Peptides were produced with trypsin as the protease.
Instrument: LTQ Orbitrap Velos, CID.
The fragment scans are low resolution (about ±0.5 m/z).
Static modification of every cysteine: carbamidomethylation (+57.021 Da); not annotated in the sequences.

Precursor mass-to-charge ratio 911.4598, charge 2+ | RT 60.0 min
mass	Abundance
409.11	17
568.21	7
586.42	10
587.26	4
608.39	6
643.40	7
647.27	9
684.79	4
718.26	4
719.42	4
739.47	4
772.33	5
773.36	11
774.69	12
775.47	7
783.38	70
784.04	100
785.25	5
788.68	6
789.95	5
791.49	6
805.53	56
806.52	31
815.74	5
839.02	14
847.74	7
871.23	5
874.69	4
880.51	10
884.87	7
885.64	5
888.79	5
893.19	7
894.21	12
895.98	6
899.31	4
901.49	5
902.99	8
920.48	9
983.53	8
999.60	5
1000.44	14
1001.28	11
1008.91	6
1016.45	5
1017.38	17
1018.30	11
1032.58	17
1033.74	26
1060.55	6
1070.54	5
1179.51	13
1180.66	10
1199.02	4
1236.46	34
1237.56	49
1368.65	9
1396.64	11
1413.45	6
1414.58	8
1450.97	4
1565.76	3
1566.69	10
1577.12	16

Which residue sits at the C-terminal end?
R, that is, arginine.

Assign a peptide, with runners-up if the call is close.
1. AGQPTMGFLNPWLYAR (confidence 99%)

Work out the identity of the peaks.
  409.11 y3
  568.21 b6-H2O
  586.42 b6
  587.26 b6 isotope
  643.40 b7
  772.33 b8-H2O
  773.36 b8-NH3
  783.38 y13 2+
  805.53 y6
  806.52 y6 isotope
  901.49 y7-H2O
  999.60 b10-H2O
  1000.44 b10-NH3
  1001.28 b10-NH3 isotope
  1017.38 b10
  1018.30 b10 isotope
  1032.58 y8
  1179.51 y9
  1180.66 y9 isotope
  1236.46 y10
  1396.64 b13-NH3
  1565.76 y13

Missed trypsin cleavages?
No.